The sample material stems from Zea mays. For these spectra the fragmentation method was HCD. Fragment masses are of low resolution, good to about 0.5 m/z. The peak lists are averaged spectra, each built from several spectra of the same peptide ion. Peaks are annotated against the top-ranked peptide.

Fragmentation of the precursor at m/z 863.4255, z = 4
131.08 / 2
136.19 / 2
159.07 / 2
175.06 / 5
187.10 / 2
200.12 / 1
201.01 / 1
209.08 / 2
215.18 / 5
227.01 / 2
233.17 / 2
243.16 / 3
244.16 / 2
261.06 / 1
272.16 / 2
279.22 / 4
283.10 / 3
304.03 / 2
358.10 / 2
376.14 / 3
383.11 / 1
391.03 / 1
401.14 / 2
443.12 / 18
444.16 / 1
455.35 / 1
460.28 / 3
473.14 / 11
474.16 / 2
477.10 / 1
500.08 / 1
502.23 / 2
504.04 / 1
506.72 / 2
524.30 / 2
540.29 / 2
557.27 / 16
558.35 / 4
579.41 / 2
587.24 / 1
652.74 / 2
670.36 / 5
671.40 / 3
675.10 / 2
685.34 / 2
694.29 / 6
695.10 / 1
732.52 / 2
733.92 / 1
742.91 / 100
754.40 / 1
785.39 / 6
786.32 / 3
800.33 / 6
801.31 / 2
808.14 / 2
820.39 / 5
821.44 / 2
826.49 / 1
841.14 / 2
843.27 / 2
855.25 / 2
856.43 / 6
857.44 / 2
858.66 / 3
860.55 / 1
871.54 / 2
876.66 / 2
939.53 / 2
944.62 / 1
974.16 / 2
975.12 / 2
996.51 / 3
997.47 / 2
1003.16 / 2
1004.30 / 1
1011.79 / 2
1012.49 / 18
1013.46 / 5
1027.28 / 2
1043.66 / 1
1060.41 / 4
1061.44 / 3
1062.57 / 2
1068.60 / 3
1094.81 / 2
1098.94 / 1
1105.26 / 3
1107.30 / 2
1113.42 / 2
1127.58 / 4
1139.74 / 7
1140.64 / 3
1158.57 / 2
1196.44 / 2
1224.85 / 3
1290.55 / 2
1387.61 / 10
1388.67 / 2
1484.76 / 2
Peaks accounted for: 175.06 y1 +R, 460.28 y4 +GVE, 557.27 y5 +P, 279.22 y5++, 670.36 y6 +L, 785.39 y7 +D, 856.43 y8 +A, 1060.41 y10 +GM[Oxidation], 1290.55 y23++, 159.07 b2 +SA, 272.16 b3 +L, 685.34 b12++, 800.33 b14++ +ET, 1068.60 b18++, 1139.74 b20++ +AA, 1224.85 b22++ +LG, 443.12 y4-NH3, 444.16 y4-NH3 isotope, 558.35 y5 isotope, 671.40 y6 isotope, 786.32 y7 isotope, 857.44 y8 isotope, 1061.44 y10 isotope
ID: SALEVEEIRVDKETM[Oxidation]EM[Oxidation]LAALGM[Oxidation]ADLPGVER (near certain, 99%)
Modifications: oxidation on M15, oxidation on M17 and oxidation on M23; Formula: C144H244N38O53S3; Calculated monoisotopic mass: 3449.6728 Da; Bond coverage: 15 of 30; Residues whose order the peaks leave open: S1-A2, E4-I8, R9-K12, E13-T14, M15-L18, G28-E30